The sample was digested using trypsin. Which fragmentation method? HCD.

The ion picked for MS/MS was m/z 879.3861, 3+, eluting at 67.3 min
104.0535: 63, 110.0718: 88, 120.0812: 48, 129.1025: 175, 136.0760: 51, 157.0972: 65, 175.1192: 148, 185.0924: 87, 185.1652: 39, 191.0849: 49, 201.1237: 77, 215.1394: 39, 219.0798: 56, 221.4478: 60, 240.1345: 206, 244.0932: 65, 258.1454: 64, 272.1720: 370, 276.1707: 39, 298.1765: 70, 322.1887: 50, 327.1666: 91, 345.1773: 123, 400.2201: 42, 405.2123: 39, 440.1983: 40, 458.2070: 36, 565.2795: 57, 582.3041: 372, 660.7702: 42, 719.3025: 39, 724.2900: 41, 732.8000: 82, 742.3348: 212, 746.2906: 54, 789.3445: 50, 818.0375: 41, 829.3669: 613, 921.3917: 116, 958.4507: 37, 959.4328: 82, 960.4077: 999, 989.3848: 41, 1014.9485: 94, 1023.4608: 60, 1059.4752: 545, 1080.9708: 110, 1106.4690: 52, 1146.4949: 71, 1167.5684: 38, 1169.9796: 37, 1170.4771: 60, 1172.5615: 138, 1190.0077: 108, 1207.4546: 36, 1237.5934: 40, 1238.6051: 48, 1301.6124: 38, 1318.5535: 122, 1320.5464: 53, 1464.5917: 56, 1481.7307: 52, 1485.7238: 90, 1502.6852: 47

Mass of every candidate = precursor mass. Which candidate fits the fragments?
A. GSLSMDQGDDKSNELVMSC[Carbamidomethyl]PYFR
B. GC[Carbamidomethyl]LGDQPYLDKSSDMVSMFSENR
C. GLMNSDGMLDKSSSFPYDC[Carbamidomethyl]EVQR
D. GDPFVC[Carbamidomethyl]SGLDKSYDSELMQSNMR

A, peptide GSLSMDQGDDKSNELVMSC[Carbamidomethyl]PYFR. Counting the matched b and y ions gives 21 for A, 1 for B, 1 for C and 1 for D.

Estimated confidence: 99%
Fragment assignments: {"960.4077": "y7", "829.3669": "y6", "1059.4752": "y8", "582.3041": "y4", "742.3348": "y5", "240.1345": "b3-H2O", "175.1192": "y1", "1172.5615": "y9", "345.1773": "b4", "1080.9708": "y18++", "1190.0077": "y20++", "1014.9485": "y17-NH3++", "327.1666": "b4-H2O", "732.8000": "b14++", "959.4328": "y16++", "201.1237": "internal SL", "1146.4949": "y19++", "244.0932": "internal DQ", "258.1454": "b3", "104.0535": "M immonium", "1023.4608": "y17++", "565.2795": "y4-NH3", "219.0798": "internal SM", "1464.5917": "b14", "136.0760": "Y immonium", "322.1887": "y2", "789.3445": "b15++", "191.0849": "internal SM-CO", "120.0812": "F immonium", "1502.6852": "y12", "724.2900": "b14-NH3++", "719.3025": "b7", "1301.6124": "y10", "458.2070": "b5-H2O"}